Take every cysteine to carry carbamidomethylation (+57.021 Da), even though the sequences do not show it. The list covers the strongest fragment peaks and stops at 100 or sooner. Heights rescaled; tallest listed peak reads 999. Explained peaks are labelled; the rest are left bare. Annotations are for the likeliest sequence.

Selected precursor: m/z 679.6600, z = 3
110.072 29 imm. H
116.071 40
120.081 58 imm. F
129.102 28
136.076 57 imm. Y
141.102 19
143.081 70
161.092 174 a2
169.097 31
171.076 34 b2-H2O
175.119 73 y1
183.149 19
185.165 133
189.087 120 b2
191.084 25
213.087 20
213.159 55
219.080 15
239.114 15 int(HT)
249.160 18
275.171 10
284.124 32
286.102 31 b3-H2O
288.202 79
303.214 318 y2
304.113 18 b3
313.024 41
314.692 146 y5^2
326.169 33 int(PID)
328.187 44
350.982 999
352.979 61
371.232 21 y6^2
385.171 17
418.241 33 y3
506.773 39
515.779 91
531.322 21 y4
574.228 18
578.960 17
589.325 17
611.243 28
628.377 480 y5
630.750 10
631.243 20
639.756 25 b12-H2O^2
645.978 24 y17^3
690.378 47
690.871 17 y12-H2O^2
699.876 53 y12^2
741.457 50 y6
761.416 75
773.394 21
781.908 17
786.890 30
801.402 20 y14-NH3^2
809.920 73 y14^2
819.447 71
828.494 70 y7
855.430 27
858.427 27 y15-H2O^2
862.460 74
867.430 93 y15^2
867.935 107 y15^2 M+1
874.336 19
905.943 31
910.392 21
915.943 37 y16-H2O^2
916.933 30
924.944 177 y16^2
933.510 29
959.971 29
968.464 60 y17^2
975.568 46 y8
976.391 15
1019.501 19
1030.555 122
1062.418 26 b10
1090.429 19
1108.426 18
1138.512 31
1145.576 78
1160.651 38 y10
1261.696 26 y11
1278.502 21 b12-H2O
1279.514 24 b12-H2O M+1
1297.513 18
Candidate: TSDN[+0.9840]GYHTGQFSLPIDKR (99%)
Modifications: deamidation on N4
Precursor mass error: -0.9 ppm
Matched intensity: 49%
Bonds covered: 15 of 17
From protein: N-acetylglucosamine-6-sulfatase (GNS, P15586)

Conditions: The sample was taken from Homo sapiens. MS2 fragmentation method: HCD.